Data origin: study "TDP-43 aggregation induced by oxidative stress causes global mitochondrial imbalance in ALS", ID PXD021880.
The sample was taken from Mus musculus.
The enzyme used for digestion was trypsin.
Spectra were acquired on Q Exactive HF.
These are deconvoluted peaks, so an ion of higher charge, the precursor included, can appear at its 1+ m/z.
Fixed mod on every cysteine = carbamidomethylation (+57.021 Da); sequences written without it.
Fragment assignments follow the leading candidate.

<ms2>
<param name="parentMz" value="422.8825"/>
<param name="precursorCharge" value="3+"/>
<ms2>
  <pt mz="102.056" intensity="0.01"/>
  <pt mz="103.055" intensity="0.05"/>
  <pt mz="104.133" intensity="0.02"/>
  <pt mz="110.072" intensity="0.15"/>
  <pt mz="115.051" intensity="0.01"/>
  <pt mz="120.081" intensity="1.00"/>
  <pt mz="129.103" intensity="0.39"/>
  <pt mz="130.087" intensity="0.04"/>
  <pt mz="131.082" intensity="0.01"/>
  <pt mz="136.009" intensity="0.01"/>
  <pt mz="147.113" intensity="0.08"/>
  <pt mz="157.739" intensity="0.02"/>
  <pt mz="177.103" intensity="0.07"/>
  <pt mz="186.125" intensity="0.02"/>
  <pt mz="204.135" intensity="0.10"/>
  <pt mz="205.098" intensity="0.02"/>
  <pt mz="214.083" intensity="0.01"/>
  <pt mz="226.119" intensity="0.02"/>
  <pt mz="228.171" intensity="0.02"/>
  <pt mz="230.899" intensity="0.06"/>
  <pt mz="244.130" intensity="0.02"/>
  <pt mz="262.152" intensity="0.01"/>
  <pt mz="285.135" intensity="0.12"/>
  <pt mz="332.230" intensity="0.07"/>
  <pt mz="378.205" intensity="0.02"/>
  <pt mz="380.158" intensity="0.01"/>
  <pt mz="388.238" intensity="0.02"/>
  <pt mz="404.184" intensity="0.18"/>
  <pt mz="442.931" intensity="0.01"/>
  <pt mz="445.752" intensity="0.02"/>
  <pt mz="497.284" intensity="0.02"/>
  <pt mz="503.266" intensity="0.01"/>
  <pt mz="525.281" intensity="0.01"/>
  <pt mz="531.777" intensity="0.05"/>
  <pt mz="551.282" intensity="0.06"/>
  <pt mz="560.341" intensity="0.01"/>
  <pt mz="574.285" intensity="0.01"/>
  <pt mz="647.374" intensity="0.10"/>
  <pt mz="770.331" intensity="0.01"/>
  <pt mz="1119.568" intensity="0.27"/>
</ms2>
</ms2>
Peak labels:
immonium E 102.056
internal GG 115.051
immonium F 120.081
y1-H2O+ 129.103
y1-NH3+ 130.087
y1+ 147.113
a2+ 177.103
y2-H2O+ 186.125
y2+ 204.135
b2+ 205.098
internal VK 228.171
internal DK 244.130
y3+ 332.230
y7++ 388.238
y8++ 445.752
y9++ 503.266
y10++ 531.777
y11-H2O++ 551.282
y5+ 560.341
y6+ 647.374
y11+ 1119.568
Likeliest peptide: FGGDDKSEVKGK 0.99
Modified residues: none
Elemental formula: C54H87N15O20
Precursor error: +0.4 ppm
Matched intensity: 76%
Bond coverage: 10 of 11
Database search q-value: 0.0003
Protein's organism: Mus musculus
Order not fixed by the main ion series: E8-V9